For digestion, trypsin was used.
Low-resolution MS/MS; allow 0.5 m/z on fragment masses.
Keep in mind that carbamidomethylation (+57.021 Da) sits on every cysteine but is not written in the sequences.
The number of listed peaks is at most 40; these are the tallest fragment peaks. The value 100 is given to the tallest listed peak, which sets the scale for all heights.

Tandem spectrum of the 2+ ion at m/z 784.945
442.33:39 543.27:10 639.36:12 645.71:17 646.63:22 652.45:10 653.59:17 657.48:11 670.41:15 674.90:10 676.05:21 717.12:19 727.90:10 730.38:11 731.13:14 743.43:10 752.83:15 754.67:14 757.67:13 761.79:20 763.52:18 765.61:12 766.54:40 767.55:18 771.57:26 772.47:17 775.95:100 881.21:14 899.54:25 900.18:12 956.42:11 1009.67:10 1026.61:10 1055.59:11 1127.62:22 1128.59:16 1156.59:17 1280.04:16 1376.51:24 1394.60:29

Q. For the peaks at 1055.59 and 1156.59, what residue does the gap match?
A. The interval measures 101.00 and matches threonine (T), residue mass 101.05.

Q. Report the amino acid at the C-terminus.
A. R, that is, arginine.

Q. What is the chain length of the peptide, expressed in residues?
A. 16 amino acid residues.

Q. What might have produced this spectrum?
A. TVIVTGVQGGNTPVAR
Est. probability: 0.99

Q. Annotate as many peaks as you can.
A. 442.33: y4+, 543.27: y5+, 657.48: y6+, 771.57: y8+, 899.54: y9+, 1055.59: y11+, 1156.59: y12+, 670.41: b7+, 1026.61: b11+, 1127.62: b12+, 639.36: y6-H2O+, 676.05: y14-H2O++, 652.45: b7-H2O+, 775.95: p-H2O++, 772.47: y8+ M+1, 1128.59: b12+ M+1

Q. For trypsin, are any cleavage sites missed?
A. Missed cleavages: none.